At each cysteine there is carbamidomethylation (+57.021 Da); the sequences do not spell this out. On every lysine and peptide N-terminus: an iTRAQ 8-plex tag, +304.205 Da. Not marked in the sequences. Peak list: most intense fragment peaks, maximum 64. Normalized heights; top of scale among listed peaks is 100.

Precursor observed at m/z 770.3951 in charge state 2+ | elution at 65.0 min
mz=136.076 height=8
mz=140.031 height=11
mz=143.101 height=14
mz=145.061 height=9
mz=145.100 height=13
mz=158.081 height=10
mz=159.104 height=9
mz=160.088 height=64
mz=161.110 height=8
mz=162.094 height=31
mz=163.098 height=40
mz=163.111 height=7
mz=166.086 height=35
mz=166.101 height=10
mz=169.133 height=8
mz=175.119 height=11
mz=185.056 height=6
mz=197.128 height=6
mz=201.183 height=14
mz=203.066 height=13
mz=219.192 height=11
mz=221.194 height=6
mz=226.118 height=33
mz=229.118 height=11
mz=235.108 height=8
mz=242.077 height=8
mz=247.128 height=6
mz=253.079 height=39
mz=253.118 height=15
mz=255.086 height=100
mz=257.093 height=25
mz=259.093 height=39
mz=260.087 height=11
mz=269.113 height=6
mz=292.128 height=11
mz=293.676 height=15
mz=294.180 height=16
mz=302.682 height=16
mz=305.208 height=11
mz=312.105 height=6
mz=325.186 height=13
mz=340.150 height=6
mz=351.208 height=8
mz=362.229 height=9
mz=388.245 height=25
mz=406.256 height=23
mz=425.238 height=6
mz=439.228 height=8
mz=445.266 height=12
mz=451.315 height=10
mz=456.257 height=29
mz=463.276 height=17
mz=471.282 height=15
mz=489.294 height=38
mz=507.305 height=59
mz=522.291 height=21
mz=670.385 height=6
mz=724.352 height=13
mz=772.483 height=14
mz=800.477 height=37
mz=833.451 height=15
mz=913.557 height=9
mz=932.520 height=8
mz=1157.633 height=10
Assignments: 166.086: y1, 253.118: y2, 406.256: b1, 507.305: b2, 800.477: b5, 913.557: b6, 235.108: y2-H2O, 292.128: y3-H2O, 489.294: b2-H2O, 772.483: a5, 242.077: internal-SDG-H2O, 260.087: internal-SDG, 294.180: internal-PPV, 425.238: internal-PVLD, 522.291: internal-PPVLD, 305.208: tag ion
Assignment: TTPPVLDSDGSF (confidence 99%)
Modifications: only the fixed ones
Calculated monoisotopic mass: 1538.7771 Da
Precursor mass error: -0.9 ppm
Intensity explained: 28%
Cleavages seen: 6 of 11
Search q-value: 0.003
Observed mass: 1538.776 Da
Stretches of unproven order: P3-V5, D7-G10

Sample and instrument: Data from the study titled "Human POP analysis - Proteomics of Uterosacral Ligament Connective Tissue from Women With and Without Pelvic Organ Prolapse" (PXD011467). Organism: Homo sapiens. The sample: material: uterosacral ligament connective tissue. The digestion used trypsin. The mass spectrometer used for acquisition was Q Exactive.